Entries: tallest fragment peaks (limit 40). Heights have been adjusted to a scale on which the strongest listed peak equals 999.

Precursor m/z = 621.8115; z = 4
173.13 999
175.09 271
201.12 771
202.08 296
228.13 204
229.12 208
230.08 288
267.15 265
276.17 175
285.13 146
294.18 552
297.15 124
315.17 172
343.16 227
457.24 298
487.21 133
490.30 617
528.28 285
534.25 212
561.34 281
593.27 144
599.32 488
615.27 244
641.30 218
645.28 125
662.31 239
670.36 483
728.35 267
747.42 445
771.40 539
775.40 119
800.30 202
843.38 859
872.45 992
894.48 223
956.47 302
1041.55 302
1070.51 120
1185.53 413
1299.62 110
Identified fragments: 294.18 (y2 +FK); 457.24 (y3 +Y); 528.28 (y4 +A); 599.32 (y5 +A); 670.36 (y6 +A); 771.40 (y7 +T); 872.45 (y8 +T); 487.21 (b4); 615.27 (b5 +Q); 728.35 (b6 +L); 843.38 (b7 +D); 956.47 (b8 +I); 1070.51 (b9 +N); 1185.53 (b10 +D); 593.27 (b10++); 276.17 (y2-H2O); 641.30 (b11-NH3++); 175.09 (a2); 202.08 (internal-NS); 228.13 (internal-IN); 229.12 (internal-LD); 230.08 (internal-ND); 285.13 (internal-FH); 297.15 (internal-LNS-H2O); 315.17 (internal-LNS); 343.16 (internal-DIN)
First choice: AMFHQLDINDLNSITTAAAYFK
Certainty: 99%
Alternatives: none found
PTMs: none
Theoretical neutral mass: 2483.2155 Da
Precursor mass error: +0.6 ppm
Explained intensity: 63%
Bond coverage: 14 of 21
Protein: carbonyl reductase (NADPH) (cbr1, A0A1L2DSA5)
Protein positions: 55-76
Residues whose order the peaks leave open: A1-H4, L11-I14, F21-K22
Apparently also in the isolation window: TVFFWAPVFK, 2+, precursor 621.34. Ions: 201.12 (b2); 490.30 (y4); 561.34 (y5); 747.42 (y6); 894.48 (y7); 1041.55 (y8)

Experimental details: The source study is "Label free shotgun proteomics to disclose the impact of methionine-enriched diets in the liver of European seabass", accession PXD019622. Sample source (organism): Dicentrarchus labrax. Proteolytic enzyme: trypsin. The measurements were made on Q Exactive.